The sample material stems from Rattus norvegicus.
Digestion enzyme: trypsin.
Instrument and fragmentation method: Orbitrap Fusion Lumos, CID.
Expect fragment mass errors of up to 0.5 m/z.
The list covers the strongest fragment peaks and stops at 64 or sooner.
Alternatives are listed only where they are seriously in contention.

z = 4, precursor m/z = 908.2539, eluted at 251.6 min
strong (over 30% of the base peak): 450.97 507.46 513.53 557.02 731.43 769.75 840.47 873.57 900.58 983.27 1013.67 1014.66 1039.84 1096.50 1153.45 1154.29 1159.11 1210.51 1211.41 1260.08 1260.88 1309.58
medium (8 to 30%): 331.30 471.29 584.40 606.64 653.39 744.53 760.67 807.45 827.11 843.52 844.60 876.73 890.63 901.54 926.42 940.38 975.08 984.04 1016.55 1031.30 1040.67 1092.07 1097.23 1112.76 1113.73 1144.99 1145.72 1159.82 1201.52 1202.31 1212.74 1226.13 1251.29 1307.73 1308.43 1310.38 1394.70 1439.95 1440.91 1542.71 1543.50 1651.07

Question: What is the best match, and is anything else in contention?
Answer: (tmt)-QILC(cam)VGLVVLDIINVVDK(tmt)YPEEDTDRR
Match confidence: very high, 99%

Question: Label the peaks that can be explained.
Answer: 331.30 y2, 450.97 b6²⁺, 471.29 b2, 584.40 b3, 606.64 b9²⁺, 731.43 y16³⁺, 744.53 b4, 769.75 y17³⁺ or y10²⁺, 807.45 y18³⁺, 827.11 y11²⁺, 840.47 y19³⁺, 843.52 b5, 873.57 y20³⁺, 876.73 y12²⁺, 890.63 b14²⁺, 900.58 b6, 901.54 b6 13C, 926.42 y13²⁺, 940.38 b15²⁺, 983.27 y14²⁺, 1013.67 b7, 1014.66 b7 13C, 1016.55 y24³⁺, 1039.84 y15²⁺, 1096.50 y16²⁺, 1112.76 b8, 1113.73 b8 13C, 1153.45 y17²⁺, 1210.51 y18²⁺, 1226.13 b18²⁺, 1260.08 y19²⁺, 1307.73 b19²⁺ or b10-NH3, 1309.58 y20²⁺, 1394.70 y22²⁺, 1439.95 b11, 1440.91 b11 13C, 1542.71 b23²⁺

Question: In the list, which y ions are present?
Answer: y2, y11, y12, y13, y14, y15, y16, y17, y18, y19, y20, y22 and y24.

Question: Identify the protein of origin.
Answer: Ketohexokinase (Khk, Q02974), residues 5 to 31.

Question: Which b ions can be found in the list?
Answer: b2, b3, b4, b5, b6, b7, b8, b9, b11, b14, b15, b18 and b23.